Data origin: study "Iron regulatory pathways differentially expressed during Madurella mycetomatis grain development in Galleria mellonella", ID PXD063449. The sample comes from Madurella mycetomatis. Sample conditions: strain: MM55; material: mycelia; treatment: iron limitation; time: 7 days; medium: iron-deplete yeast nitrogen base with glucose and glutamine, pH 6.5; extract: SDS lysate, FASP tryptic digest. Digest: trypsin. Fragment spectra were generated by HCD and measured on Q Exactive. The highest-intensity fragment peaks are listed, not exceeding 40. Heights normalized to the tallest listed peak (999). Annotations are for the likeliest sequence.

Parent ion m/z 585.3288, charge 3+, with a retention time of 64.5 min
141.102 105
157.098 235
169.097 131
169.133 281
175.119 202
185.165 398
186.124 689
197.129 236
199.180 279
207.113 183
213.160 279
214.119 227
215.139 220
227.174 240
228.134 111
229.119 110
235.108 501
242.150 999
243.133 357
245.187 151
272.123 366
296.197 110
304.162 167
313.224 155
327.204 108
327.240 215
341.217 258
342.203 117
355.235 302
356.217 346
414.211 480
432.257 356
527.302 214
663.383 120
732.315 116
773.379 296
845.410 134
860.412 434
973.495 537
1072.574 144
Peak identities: 432.257 y3+ | 773.379 y6+ | 860.412 y7+ | 973.495 y8+ | 1072.574 y9+ | 214.119 b2+ | 327.204 b3+ | 186.124 a2+ | 342.203 int. ELV | 356.217 int. ILE
Sequence: NVILELVLSPEDERK
Certainty: 0.99
Competing matches: none in contention
Modifications: none
Elemental formula: C77H132N20O26
Bond coverage: 7 of 14
Protein: Importin subunit beta-5 (MMYC01_201569, A0A175WBV6)
Location: 91-105
Taxon: Madurella mycetomatis
Stretches of unproven order: N1-V2, L4-L6, P10-D12, E13-K15